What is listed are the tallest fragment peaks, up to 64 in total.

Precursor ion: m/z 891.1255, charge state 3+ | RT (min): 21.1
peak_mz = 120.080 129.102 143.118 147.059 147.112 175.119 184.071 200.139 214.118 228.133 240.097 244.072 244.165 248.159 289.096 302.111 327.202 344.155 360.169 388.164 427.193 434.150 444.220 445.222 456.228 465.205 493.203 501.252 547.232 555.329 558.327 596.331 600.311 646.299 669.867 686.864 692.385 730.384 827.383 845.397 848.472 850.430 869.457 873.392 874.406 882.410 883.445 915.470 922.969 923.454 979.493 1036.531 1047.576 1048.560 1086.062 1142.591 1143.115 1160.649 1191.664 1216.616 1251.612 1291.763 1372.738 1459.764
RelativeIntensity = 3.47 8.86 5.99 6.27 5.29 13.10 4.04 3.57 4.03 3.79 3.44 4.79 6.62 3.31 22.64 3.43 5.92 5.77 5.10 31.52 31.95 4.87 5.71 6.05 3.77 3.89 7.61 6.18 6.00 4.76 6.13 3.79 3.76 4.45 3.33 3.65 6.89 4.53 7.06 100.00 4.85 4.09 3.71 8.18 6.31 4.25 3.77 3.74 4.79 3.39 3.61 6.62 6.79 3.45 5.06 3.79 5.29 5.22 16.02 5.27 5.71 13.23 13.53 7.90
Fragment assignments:
m/z 147.112: y1
m/z 248.159: y2
m/z 555.329: y5
m/z 692.385: y6
m/z 848.472: y8
m/z 1047.576: y10
m/z 1160.649: y11
m/z 1372.738: y13
m/z 686.864: y13^2
m/z 1459.764: y14
m/z 730.384: y14^2
m/z 922.969: y17^2
m/z 979.493: y18^2
m/z 1036.531: y19^2
m/z 1086.062: y20^2
m/z 1142.591: y21^2
m/z 289.096: b2
m/z 388.164: b3
m/z 501.252: b4
m/z 600.311: b5
m/z 129.102: y1-H2O
m/z 147.059: a1
m/z 360.169: a3
m/z 327.202: internal NVL
m/z 344.155: internal QQS
Potential peptides: {"C[Propionamide]NVLVNIEQQSPDIAQGVHGHLTK": "fair, 75%"}
Neutral mass: 2670.355 Da

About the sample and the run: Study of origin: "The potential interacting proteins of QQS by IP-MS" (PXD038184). The sample under study is from Arabidopsis thaliana. Conditions of this sample: material: anthers; time: flower stage 12-15; extract: immunoprecipitate. Proteins were cut into peptides with trypsin. MS instrument: LTQ | fragmentation: HCD.